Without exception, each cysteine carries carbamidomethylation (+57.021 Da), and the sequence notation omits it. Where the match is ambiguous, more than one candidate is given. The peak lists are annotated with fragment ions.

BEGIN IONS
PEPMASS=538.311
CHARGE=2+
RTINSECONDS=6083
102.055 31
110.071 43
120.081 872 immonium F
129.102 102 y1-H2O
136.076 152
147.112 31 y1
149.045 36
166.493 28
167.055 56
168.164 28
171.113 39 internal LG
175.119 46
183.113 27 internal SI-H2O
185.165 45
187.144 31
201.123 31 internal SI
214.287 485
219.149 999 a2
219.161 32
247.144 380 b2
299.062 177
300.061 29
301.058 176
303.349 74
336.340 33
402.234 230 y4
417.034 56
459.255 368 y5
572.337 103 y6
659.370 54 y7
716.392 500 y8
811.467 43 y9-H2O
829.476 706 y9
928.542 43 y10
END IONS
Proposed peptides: {"FVLGSIGPGTK": 0.99}
PTMs: none | Chemical formula: C50H82N12O14 | Calculated monoisotopic mass: 1074.6073 Da | Share of listed intensity explained: 74% | Bond coverage: 8 of 10 | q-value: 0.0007 | Observed mass: 1074.607 Da | Stretches of unproven order: P8-T10

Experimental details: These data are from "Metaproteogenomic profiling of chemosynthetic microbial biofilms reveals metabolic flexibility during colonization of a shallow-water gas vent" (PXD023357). Digestion was done with trypsin.